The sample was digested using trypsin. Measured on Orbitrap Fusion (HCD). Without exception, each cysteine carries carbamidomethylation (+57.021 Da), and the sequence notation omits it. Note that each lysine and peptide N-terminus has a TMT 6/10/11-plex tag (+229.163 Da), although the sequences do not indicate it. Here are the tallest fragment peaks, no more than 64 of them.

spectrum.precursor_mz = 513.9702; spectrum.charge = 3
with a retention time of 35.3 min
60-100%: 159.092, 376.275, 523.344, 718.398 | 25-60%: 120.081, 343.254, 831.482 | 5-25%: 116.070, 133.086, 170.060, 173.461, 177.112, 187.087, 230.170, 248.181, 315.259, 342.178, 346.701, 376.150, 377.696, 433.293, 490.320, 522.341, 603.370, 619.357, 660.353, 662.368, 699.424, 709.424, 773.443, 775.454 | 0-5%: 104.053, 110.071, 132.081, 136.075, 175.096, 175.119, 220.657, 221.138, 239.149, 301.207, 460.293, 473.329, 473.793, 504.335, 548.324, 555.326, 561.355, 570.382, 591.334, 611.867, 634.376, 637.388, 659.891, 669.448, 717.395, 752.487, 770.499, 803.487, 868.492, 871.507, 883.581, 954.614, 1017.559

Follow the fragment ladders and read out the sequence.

A precursor at m/z 513.9702 with charge 3+ means a neutral mass of 1538.889 Da.

y series, C-terminal end first, starting from the mass of water plus a proton (19.018):
y1 376.275: +357.257 = K(+229.16)
y2 523.344: +147.069 = F
y3 709.424: +186.080 = W
Subtract the last y ion from the whole peptide (MH+): 830.47 = an unassigned stretch

b series, N-terminal end first, starting from the mass of a proton (1.007):
b1 343.254: +342.247 = L/I with the terminal +229.16
b3 603.370: +260.116 = tentatively L/I + M(+15.99), or P + Y, order unknown
b4 718.398: +115.028 = D
b5 831.482: +113.084 = L/I
b6 1017.559: +186.077 = W
From the last b ion to the whole peptide (MH+ - H2O): 504.33 = tentatively F + K(+229.16), order unknown

So far the sequence reads L[260.116 Da]DLWFK, with masses in place of the unread parts. Any L could be I.

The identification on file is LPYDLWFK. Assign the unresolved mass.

- PY: calculated 260.116, observed 260.116
The peptide's calculated mass is 1538.890 Da.

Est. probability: 99%
Peak identities: 376.275 y1, 523.344 y2, 709.424 y3, 343.254 b1, 603.370 b3, 718.398 b4, 831.482 b5, 1017.559 b6, 346.701 y3-NH3++, 315.259 a1, 803.487 a5, 376.150 internal PYD, 120.081 imm F, 136.075 imm Y, 159.092 imm W, 230.170 whole tag
Probably co-isolated: VFDAIMNFK (3+, m/z 514.96): 591.334 b3, 637.388 y3, 662.368 b4, 775.454 b5